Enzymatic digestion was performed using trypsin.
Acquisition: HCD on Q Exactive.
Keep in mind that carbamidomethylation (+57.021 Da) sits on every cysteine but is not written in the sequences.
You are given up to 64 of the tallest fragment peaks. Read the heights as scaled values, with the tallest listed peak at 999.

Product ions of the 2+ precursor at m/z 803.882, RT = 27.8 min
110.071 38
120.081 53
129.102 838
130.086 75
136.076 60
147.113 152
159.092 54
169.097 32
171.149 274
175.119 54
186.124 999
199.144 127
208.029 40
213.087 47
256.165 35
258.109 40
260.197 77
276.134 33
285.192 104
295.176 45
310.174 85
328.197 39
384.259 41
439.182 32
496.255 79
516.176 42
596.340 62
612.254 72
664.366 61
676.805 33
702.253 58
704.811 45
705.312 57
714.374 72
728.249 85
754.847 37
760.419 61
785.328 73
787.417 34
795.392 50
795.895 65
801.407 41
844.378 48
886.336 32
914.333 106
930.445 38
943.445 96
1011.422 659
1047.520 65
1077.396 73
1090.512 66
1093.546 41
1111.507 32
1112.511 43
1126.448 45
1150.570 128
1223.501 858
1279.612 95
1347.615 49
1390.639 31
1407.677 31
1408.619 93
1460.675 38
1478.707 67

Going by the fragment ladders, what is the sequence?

The precursor is at m/z 803.882, its charge is 2+, and its neutral mass is 1605.749 Da.

With water plus a proton (19.018) as the starting point, the y ladder from the C-terminus reads:
y1 147.113: +128.095 = K
y2 310.174: +163.061 = Y
y3 496.255: +186.081 = W
y5 785.328: +289.073 = a gap, perhaps C(+57.02) + E
y7 1011.422: +226.094 = a gap, perhaps E + P
y8 1126.448: +115.026 = D
y9 1223.501: +97.053 = P
y11 1408.619: +185.118 = a gap, perhaps G + K
Whole peptide (MH+) minus the last y ion: 198.14 = a mass that would fit V + V

For the b series, read from the N-terminus and start from a proton (1.007):
b2 199.144: +198.137 = a mass that would fit V + V
b3 256.165: +57.021 = G
b4 384.259: +128.094 = K
b6 596.340: +212.081 = a gap, perhaps D + P
b ion 1111.507: +515.167 = an unread stretch
Subtract the last b ion from the whole peptide (MH+, less water): 477.24 = an unread stretch

These singly charged ions give only part of the sequence: [198.137]GKPD[226.094][289.073]WYK.

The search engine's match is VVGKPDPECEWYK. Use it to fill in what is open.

Gap 198.137 -> VV (198.137)
Gap 226.094 -> PE (226.095)
Gap 289.073 -> C[Carbamidomethyl]E (289.073)
Calculated mass 1605.750 Da; observed 1605.749 Da.

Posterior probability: 0.99
Labelled peaks:
129.102 y1-18
130.086 y1-17
136.076 imm. Y
147.113 y1
159.092 imm. W
171.149 a2
186.124 int. GK
199.144 b2
213.087 int. PD
256.165 b3
285.192 int. VGK
310.174 y2
384.259 b4
439.182 int. PDPE
496.255 y3
516.176 int. PECE
596.340 b6
612.254 y9^2
702.253 int. PECEW
704.811 y11^2
705.312 y11^2+i
785.328 y5
1011.422 y7
1111.507 b10
1112.511 b10+i
1126.448 y8
1223.501 y9
1408.619 y11